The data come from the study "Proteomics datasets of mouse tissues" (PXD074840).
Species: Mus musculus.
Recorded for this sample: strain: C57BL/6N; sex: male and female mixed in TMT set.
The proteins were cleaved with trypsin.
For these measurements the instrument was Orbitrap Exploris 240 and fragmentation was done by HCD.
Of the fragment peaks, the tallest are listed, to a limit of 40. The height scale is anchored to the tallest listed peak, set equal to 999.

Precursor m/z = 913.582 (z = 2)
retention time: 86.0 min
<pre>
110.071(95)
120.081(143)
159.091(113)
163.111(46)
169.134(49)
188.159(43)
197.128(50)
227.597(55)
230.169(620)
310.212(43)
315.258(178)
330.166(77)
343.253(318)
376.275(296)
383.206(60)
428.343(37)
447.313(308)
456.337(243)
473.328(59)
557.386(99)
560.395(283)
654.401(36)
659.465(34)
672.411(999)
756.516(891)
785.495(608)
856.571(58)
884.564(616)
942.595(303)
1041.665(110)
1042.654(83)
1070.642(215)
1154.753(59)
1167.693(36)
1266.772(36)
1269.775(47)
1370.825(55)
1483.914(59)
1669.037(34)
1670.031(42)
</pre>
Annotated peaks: [(376.275, "y1"), (447.313, "y2"), (560.395, "y3"), (659.465, "y4"), (756.516, "y5"), (942.595, "y6"), (1041.665, "y7"), (1154.753, "y8"), (1269.775, "y9"), (1370.825, "y10"), (1483.914, "y11"), (343.253, "b1"), (456.337, "b2"), (557.386, "b3"), (672.411, "b4"), (785.495, "b5"), (884.564, "b6"), (1070.642, "b7"), (1167.693, "b8"), (1266.772, "b9"), (654.401, "b4-H2O"), (315.258, "a1"), (428.343, "a2"), (856.571, "a6"), (1042.654, "a7"), (169.134, "internal-PV-CO"), (197.128, "internal-PV"), (310.212, "internal-PVI"), (330.166, "internal-LTD"), (383.206, "internal-VWP"), (159.091, "imm W"), (230.169, "intact tag")]
Matches:
- (+229.16)-ILTDIVWPVIAK(+229.16): high
Theoretical neutral mass: 1825.1483 Da | Explained intensity: 93% | Bond coverage: 11 of 11 | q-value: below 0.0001 | Protein match: Bifunctional coenzyme A synthase (Coasy, Q9DBL7) | Position in protein: 438-449 | Precursor neutral mass: 1825.149 Da | Order taken from the database: none